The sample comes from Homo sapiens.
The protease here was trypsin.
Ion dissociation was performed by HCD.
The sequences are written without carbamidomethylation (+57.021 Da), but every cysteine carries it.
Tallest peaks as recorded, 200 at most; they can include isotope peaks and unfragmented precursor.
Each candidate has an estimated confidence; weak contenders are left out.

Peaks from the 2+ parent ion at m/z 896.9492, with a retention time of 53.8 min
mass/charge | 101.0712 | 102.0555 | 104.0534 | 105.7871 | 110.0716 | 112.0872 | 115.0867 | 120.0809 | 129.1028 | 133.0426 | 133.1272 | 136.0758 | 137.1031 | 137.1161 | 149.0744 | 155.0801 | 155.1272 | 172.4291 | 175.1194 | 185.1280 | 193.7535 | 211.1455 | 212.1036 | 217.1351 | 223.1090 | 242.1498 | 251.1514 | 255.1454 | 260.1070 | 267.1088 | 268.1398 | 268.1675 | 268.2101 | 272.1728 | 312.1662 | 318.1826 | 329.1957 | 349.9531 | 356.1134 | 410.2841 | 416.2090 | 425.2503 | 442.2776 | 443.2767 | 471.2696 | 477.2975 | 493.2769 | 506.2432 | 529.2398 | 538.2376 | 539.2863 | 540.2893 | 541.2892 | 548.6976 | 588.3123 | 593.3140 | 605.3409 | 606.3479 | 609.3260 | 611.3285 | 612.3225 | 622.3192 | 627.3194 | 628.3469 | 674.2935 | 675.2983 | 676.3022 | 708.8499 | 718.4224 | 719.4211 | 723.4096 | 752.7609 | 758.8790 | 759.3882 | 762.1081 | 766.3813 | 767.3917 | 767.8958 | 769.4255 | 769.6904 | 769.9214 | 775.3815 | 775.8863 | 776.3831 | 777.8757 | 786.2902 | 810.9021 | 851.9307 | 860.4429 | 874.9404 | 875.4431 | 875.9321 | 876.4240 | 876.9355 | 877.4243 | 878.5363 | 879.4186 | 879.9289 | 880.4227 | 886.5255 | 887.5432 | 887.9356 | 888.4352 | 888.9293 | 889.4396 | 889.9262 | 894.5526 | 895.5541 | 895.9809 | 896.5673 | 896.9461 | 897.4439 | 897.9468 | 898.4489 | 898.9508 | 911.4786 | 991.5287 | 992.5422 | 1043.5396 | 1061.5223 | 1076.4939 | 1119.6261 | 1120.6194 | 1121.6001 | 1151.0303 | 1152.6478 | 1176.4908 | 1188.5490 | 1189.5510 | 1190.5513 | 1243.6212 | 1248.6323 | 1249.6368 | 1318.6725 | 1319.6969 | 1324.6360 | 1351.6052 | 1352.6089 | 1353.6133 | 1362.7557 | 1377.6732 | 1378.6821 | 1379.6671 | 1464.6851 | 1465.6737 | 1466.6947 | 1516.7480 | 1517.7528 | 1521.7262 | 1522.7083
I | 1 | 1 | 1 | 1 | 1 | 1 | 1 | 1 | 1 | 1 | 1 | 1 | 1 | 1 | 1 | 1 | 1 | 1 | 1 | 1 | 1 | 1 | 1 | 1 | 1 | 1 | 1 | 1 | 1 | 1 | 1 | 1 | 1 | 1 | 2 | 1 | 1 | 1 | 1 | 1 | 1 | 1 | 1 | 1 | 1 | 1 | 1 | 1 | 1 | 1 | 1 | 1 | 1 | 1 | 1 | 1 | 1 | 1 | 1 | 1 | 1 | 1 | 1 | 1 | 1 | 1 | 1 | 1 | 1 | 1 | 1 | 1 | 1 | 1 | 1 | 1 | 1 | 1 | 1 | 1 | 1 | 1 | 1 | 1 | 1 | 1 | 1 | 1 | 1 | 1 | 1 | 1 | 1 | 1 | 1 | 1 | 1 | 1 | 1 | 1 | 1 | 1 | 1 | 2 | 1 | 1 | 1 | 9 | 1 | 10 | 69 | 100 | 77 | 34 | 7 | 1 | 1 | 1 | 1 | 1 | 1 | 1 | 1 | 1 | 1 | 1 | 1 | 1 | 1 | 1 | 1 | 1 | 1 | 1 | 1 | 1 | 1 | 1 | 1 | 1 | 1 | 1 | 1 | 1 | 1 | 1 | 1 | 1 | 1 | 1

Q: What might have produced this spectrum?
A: MQREEQCILYLGPR [99%]

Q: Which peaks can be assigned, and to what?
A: 175.1194 is y1 | 272.1728 is y2 | 329.1957 is y3 | 442.2776 is y4 | 605.3409 is y5 | 718.4224 is y6 | 991.5287 is y8 | 1248.6323 is y10 | 1377.6732 is y11 | 767.3917 is y12(2+) | 260.1070 is b2 | 416.2090 is b3 | 674.2935 is b5 | 538.2376 is b8(2+) | 1188.5490 is b9 | 1351.6052 is b10 | 1464.6851 is b11 | 1521.7262 is b12 | 255.1454 is y2-17 | 312.1662 is y3-17 | 425.2503 is y4-17 | 588.3123 is y5-17 | 1516.7480 is y12-17 | 758.8790 is y12-17(2+) | 529.2398 is b8-18(2+) | 887.9356 is precursor-18(2+) | 888.4352 is precursor-17(2+) | 896.9461 is precursor(2+) | 155.0801 is int GP | 268.1675 is int LGP | 101.0712 is Imm-Q | 102.0555 is Imm-E | 104.0534 is Imm-M | 112.0872 is Imm-R-17 | 133.0426 is Imm-C(cam) | 136.0758 is Imm-Y | 443.2767 is y4 13C | 606.3479 is y5 13C | 675.2983 is b5 13C | 676.3022 is b5 13C2 | 719.4211 is y6 13C | 767.8958 is y12(2+) 13C | 888.9293 is precursor-17(2+) 13C | 897.4439 is precursor(2+) 13C | 897.9468 is precursor(2+) 13C2 | 898.4489 is precursor(2+) 13C3 | 1189.5510 is b9 13C | 1190.5513 is b9 13C2 | 1249.6368 is y10 13C | 1352.6089 is b10 13C | 1353.6133 is b10 13C2 | 1378.6821 is y11 13C | 1517.7528 is y12-17 13C

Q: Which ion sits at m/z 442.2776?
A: m/z 442.2776 = y4; the last 4 residues (LGPR), charge 1+.

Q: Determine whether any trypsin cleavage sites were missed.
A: Cleavage was missed after R3, for a total of 1.

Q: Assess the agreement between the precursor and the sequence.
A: m/z (calc) = 896.9453; error = +4.4 ppm.

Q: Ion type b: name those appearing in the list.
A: b2, b3, b5, b8, b9, b10, b11 and b12.